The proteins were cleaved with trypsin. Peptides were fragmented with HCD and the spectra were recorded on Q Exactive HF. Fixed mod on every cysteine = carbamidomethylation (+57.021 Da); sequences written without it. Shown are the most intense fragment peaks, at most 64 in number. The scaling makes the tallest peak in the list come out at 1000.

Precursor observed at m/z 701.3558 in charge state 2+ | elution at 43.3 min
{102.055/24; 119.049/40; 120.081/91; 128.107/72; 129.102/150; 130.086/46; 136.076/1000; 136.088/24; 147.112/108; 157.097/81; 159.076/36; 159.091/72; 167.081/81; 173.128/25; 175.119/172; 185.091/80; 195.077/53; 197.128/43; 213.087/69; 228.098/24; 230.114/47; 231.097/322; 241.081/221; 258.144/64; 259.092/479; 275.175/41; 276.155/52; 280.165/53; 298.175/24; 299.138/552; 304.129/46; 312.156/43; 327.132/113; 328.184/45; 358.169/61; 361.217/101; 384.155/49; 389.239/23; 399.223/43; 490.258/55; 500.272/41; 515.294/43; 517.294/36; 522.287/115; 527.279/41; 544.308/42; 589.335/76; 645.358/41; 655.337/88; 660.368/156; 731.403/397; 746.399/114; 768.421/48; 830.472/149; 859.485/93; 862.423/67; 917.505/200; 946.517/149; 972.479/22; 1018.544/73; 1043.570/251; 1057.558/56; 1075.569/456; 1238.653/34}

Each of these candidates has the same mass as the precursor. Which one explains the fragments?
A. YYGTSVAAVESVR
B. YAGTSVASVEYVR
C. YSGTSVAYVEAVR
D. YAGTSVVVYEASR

Which one? A, YYGTSVAAVESVR. A count of matched b and y ions gives 13 for A, 2 for B, 2 for C and 2 for D.

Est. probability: 0.99
Labelled peaks: 102.055 -> Imm-E, 136.076 -> Imm-Y, 159.076 -> internal-GT, 175.119 -> y1, 258.144 -> internal-SVA, 299.138 -> a2, 327.132 -> b2, 361.217 -> y3, 384.155 -> b3, 490.258 -> y4, 589.335 -> y5, 660.368 -> y6, 731.403 -> y7, 830.472 -> y8, 917.505 -> y9, 1018.544 -> y10, 1057.558 -> y11-18, 1075.569 -> y11, 1238.653 -> y12
Apparently also in the isolation window: EEVPSLTQQIEK/2 at m/z 700.87, with 147.112 -> y1, 259.092 -> b2, 276.155 -> y2, 389.239 -> y3, 517.294 -> y4, 645.358 -> y5, 746.399 -> y6, 859.485 -> y7, 946.517 -> y8, 1043.570 -> y9